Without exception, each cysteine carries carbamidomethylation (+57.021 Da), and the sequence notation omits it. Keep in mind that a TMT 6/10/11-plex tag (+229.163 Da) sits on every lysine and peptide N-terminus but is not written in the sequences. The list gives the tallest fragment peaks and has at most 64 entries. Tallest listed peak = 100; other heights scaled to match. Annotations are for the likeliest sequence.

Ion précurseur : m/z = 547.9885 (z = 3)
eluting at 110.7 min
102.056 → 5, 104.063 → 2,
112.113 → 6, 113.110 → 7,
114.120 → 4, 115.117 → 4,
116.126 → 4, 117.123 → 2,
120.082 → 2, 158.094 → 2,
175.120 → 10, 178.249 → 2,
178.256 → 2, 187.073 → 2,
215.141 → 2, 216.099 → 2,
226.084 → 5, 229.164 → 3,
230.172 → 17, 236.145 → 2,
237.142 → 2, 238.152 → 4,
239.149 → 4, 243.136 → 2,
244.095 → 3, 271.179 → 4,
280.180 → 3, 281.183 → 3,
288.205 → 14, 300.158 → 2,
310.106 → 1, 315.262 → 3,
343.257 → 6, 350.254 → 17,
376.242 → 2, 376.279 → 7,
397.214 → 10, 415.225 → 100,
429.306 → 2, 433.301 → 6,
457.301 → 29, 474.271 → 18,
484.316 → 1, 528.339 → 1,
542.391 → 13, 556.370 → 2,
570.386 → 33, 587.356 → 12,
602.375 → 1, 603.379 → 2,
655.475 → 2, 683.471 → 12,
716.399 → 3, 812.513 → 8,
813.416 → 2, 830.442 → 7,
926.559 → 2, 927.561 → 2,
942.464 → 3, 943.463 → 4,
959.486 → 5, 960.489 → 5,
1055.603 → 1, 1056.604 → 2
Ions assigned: 102.056 Imm-E, 158.094 y1-NH3, 175.120 y1, 187.073 GE internal, 215.141 LE-CO internal, 216.099 EN-CO internal, 226.084 EN-H2O internal, 230.172 whole tag, 243.136 LE internal, 244.095 EN internal, 271.179 y2-NH3, 288.205 y2, 300.158 ELG internal, 315.262 a1, 343.257 b1, 429.306 a2, 457.301 b2, 474.271 y4, 542.391 a3, 570.386 b3, 587.356 y5, 655.475 a4, 683.471 b4, 716.399 y6, 812.513 b5, 813.416 y7-NH3, 830.442 y7, 926.559 b6, 927.561 b6 isotope, 942.464 y8-NH3, 943.463 y8-NH3 isotope, 959.486 y8, 960.489 y8 isotope, 1055.603 b7, 1056.604 b7 isotope
Matches:
1. INLLENELGEIR (99%)
Mods: only the fixed ones; Matched intensity: 54%; Bond coverage: 10 of 11; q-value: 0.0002; Neutral mass: 1640.944 Da

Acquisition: The sample was obtained from Desulfitobacterium hafniense DCB-2. Conditions of this sample: strain: DCB-2; material: cells; extract: OFF-Gel peptide fraction; fraction: 01. The peptides come from proteins digested with trypsin. These are HCD spectra acquired on Orbitrap Fusion Lumos.